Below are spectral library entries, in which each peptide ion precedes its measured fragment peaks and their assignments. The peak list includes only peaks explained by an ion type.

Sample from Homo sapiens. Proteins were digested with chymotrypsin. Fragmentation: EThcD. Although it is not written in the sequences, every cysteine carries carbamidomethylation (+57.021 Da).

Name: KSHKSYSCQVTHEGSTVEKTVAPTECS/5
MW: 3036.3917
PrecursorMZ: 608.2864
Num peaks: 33
233.1606 27 c(2)
370.2196 97 c(3)
498.3148 85 c(4)
585.3462 50 c(5)
593.2231 38 y(5)
604.8839 34 precursor-17^5
605.0849 27 precursor-17^5 iso1
611.8020 28 c(10)^2
661.3186 64 y(12)^2
664.2597 34 y(6)
688.3240 19 c(18)^3
730.8568 71 c(12)^2
731.0229 37 c(19)^3
731.3575 100 c(12)^2 iso1
764.7053 20 c(20)^3
765.0406 39 c(20)^3 iso1
789.8576 62 z(15)^2
797.7278 18 c(21)^3
818.6960 19 z(22)^3
819.0292 33 z(22)^3 iso1
835.4412 65 c(7)
847.7039 32 z(23)^3
867.4045 49 c(15)^2
887.4409 39 c(24)^3
890.4023 83 z(24)^3
916.9183 26 y(17)^2
930.4548 25 c(25)^3
930.7896 58 c(25)^3 iso1
936.0897 18 z(25)^3
936.4221 35 z(25)^3 iso1
967.4644 32 c(17)^2
976.4530 35 z(9)
1105.4932 24 z(10)
Chance of being right: 99%

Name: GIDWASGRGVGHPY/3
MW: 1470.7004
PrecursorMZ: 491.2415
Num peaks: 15
400.1741 67 z(3)
457.1967 26 z(4)
556.2665 30 z(5)
585.7834 42 z(11)^2
643.2954 56 z(12)^2
651.3047 52 y(12)^2
704.3353 96 c(7)
769.3856 89 z(7)
860.4352 84 c(8)
985.4832 26 z(10)+1
1016.5242 36 c(10)
1073.5471 100 c(11)
1171.5667 42 z(11)+1
1286.5897 27 z(12)+1
1287.5878 30 z(12)+1 iso1
Chance of being right: 99%

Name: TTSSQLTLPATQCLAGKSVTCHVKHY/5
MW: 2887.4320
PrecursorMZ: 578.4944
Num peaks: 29
342.1845 18 y(5)^2
394.1932 57 c(4)
431.2165 18 z(3)
522.2523 31 c(5)
557.7647 46 z(9)^2
621.8121 21 z(10)^2
622.3154 22 z(10)^2 iso1
635.3362 25 c(6)
685.8433 19 z(12)^2
686.3408 91 y(18)^3
736.3837 49 c(7)
742.3837 19 z(13)^2
742.8867 27 z(13)^2 iso1
820.4178 30 c(23)^3
832.4427 23 b(8)
832.7592 40 z(22)^3
833.0933 70 z(22)^3 iso1
838.0981 18 y(22)^3
863.1158 35 c(24)^3
888.4696 100 c(17)^2
908.8034 17 c(25)^3
931.9861 40 c(18)^2
981.5200 29 c(19)^2
982.0218 41 c(19)^2 iso1
1032.0432 34 c(20)^2
1112.0599 24 c(21)^2
1112.5624 42 c(21)^2 iso1
1246.6653 21 c(12)
1247.6652 26 c(12) iso1
Chance of being right: 99%